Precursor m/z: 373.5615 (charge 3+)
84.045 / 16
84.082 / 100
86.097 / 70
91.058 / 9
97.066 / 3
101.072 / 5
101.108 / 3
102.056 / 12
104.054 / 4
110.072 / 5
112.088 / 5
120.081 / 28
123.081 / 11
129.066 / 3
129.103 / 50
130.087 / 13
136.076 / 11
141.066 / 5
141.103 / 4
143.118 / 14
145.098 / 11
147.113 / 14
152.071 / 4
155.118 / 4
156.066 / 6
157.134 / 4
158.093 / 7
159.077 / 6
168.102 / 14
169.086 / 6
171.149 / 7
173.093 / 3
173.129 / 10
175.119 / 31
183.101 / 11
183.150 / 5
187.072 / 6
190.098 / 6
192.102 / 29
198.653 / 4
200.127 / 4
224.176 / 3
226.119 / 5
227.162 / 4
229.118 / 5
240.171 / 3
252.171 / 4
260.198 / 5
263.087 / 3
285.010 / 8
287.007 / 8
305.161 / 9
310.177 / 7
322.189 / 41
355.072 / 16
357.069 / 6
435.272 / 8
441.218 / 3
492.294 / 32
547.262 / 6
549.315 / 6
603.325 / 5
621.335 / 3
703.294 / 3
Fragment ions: [(175.12, "y1 +R"), (322.19, "y2 +F"), (435.27, "y3 +L"), (492.29, "y4 +G"), (621.34, "y5 +E"), (129.10, "b2^2 +KK"), (158.09, "y1-NH3"), (305.16, "y2-NH3"), (603.33, "y5-H2O"), (240.17, "b2-NH3"), (101.11, "a1"), (84.05, "imm(E-H2O)"), (84.08, "imm(K-NH3)"), (86.10, "imm(L/I)"), (102.06, "imm(E)"), (112.09, "imm(R-NH3)"), (120.08, "imm(F)")]
Best candidate: KKLAGEGLFR
P(correct): 0.99
Mods: none
Monoisotopic mass: 1117.6608 Da
Precursor mass error: +1.7 ppm
Share of listed intensity explained: 56%
Cleavages seen: 6 of 9
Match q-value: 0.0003

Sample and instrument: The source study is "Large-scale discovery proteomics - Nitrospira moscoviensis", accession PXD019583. The sample was sourced from Nitrospira moscoviensis. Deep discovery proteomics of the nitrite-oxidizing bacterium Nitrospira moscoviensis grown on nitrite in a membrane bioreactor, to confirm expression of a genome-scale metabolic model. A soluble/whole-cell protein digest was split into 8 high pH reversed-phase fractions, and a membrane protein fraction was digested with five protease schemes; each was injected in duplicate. Conditions of this sample: strain: M-1; genome: NZ_CP011801.1; material: cells; medium: NOB mineral salts medium with nitrite; setting: membrane bioreactor, steady state; extract: membrane protein fraction (DDM solubilised). Proteins were cut into peptides with trypsin. The peptides were measured on Q Exactive.